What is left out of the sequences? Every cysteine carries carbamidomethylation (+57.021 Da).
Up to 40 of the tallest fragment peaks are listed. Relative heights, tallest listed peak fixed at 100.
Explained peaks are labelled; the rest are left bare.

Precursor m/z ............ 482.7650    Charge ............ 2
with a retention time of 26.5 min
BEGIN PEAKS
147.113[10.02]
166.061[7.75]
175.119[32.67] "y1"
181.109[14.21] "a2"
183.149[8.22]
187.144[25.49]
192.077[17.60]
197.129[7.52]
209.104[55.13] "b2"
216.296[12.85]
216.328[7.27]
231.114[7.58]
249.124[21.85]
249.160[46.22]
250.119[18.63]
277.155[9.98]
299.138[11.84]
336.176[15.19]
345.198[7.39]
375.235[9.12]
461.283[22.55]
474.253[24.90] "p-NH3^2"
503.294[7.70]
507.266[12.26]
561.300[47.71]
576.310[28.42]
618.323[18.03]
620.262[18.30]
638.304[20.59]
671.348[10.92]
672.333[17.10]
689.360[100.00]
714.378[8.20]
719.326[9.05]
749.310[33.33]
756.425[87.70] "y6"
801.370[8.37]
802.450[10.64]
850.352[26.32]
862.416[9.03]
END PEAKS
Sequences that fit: {"AHPLLEER": "85%"}
Mods: none; Elemental formula: C42H69N13O13; Theoretical neutral mass: 963.5138 Da; Precursor mass error: +1.7 ppm; Protein match: N-terminal asparagine amidase (NTAN1, A0A3Q1NBY0); Residues: 22-29; Protein's organism: Bos taurus; Stretches of unproven order: A1-H2, P3-E7
Probably mixed in: NYADQISR [z=2] - y3 375.235, y4 503.294, y5 618.323, y6 689.360

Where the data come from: Organism of origin: Bos taurus. Sample conditions: material: testes parenchyma. The peptides come from proteins digested with trypsin. Spectra were acquired by HCD fragmentation; the instrument was Q Exactive.